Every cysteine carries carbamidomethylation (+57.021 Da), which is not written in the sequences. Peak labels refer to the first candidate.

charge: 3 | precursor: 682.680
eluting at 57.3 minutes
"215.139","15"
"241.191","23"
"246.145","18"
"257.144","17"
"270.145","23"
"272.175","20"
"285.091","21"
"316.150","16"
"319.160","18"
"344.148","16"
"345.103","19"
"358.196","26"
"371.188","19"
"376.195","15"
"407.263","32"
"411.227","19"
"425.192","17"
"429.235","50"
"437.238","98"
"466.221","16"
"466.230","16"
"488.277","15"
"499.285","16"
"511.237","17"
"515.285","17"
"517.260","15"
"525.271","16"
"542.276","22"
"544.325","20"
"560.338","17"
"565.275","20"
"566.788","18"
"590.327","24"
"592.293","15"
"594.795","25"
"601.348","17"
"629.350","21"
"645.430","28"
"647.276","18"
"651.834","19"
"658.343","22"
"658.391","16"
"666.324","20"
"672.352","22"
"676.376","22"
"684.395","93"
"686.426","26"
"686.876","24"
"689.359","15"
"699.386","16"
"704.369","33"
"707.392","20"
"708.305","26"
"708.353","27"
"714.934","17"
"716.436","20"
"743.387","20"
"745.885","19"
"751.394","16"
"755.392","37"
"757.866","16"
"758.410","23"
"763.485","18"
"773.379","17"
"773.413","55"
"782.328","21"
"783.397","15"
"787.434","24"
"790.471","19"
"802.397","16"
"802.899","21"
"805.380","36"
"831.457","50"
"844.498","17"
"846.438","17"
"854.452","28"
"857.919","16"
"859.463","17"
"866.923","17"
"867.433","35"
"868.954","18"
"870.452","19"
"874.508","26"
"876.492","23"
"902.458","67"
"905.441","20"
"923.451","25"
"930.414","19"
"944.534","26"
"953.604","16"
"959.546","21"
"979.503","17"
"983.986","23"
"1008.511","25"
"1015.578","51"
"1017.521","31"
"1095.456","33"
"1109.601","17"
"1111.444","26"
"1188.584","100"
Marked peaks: 1188.584 -> y9 | 407.263 -> y3 | 1017.521 -> y7 | 854.452 -> y6 | 708.353 -> y11^2 | 923.451 -> y15^2 | 594.795 -> y9^2 | 802.899 -> y13^2 isotope | 707.392 -> y5 | 544.325 -> y4 | 866.923 -> y14^2 | 802.397 -> y13^2 | 857.919 -> y14-18^2
Sequences that fit:
1. VTIETSNIGNYFYHFIK, fairly high, 90%
Modified residues: none; Elemental formula: C97H140N22O27; Bond coverage: 10 of 16; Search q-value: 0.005; Precursor neutral mass: 2045.018 Da

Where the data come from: Derived from Arabidopsis thaliana. Recorded for this sample: extract: IgG bead affinity purification, in-gel tryptic digest. Proteolysis was carried out with trypsin. Source instrument: maXis.